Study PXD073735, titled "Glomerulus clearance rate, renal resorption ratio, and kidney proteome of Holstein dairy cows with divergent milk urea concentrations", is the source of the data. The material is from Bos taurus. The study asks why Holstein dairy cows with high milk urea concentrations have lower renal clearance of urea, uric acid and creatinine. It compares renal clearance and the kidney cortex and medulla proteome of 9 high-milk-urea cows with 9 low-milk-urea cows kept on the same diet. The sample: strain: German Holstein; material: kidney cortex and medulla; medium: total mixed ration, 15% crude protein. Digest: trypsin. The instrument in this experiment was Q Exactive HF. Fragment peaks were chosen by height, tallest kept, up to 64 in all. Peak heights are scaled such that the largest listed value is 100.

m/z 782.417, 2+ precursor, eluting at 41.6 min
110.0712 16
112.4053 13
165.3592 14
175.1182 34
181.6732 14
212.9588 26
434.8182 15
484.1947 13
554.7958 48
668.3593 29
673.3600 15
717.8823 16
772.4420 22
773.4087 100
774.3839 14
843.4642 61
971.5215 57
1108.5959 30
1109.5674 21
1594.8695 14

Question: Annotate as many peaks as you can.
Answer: imm(H) = 110.0712, y1 = 175.1182, y10^2 = 554.7958, y13^2 = 668.3593, y6 = 673.3600, y14^2 = 717.8823, prec-18^2 = 773.4087, b8-18 = 774.3839, y8 = 843.4642, y9 = 971.5215, y10 = 1108.5959

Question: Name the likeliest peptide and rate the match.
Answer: EVGGIHQAVQEAAVR (confident, 99%)

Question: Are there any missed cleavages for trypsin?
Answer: Missed sites: 0.

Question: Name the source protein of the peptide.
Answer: Phenylalanine--tRNA ligase, mitochondrial (FARS2, Q08D87), residues 424 to 438.

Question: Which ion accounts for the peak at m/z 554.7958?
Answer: Assignment for m/z 554.7958: y10^2, i.e. the last 10 residues (HQAVQEAAVR), charge 2+.

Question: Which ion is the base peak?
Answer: The signal at m/z 773.4087 corresponds to prec-18^2, namely the whole peptide after loss of water.